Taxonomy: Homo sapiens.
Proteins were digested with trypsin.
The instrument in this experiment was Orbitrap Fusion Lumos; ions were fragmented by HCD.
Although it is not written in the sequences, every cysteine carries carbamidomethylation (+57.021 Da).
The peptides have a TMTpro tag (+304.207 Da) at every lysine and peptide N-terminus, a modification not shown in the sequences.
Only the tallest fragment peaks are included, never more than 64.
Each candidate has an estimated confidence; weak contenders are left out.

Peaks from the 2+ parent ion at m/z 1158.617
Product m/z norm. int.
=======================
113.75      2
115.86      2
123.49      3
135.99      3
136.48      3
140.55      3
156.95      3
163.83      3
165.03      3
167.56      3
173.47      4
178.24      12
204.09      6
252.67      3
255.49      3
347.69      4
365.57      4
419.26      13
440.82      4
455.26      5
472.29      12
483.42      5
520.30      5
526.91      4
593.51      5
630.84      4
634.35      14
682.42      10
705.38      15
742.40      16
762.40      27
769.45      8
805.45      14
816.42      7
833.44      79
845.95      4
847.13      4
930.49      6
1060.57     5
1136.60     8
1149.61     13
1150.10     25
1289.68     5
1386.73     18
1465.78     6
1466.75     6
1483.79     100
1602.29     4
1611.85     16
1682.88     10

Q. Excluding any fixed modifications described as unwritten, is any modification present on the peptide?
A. No.

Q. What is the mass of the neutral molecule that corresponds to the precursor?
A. 2315.219 Da, calculated as (m/z − 1.00728) × 2.

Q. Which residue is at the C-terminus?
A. It is arginine (R).

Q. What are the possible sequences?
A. NTNAGAPPGTAYQSPLPLSR
ID confidence: confident, 99%

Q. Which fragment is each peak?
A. 419.26 -> b1, 455.26 -> y4-NH3, 472.29 -> y4, 520.30 -> b2, 634.35 -> b3, 682.42 -> y6, 705.38 -> b4, 742.40 -> y14++, 762.40 -> b5, 769.45 -> y7, 805.45 -> a6, 816.42 -> b6-NH3, 833.44 -> b6, 930.49 -> b7, 1060.57 -> y9, 1149.61 -> p-H2O++, 1150.10 -> p-NH3++, 1289.68 -> y12, 1386.73 -> y13, 1465.78 -> y14-H2O, 1466.75 -> y14-NH3, 1483.79 -> y14, 1611.85 -> y16, 1682.88 -> y17

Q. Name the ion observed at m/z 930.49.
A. mz=930.49; ion=b7; description=the first 7 residues (NTNAGAP), charge 1+

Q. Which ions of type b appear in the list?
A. b1, b2, b3, b4, b5, b6 and b7.

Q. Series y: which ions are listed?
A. y4, y6, y7, y9, y12, y13, y14, y16 and y17.

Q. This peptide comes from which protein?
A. 2-oxoglutarate dehydrogenase complex component E1 (OGDH, Q02218), residues 82 to 101.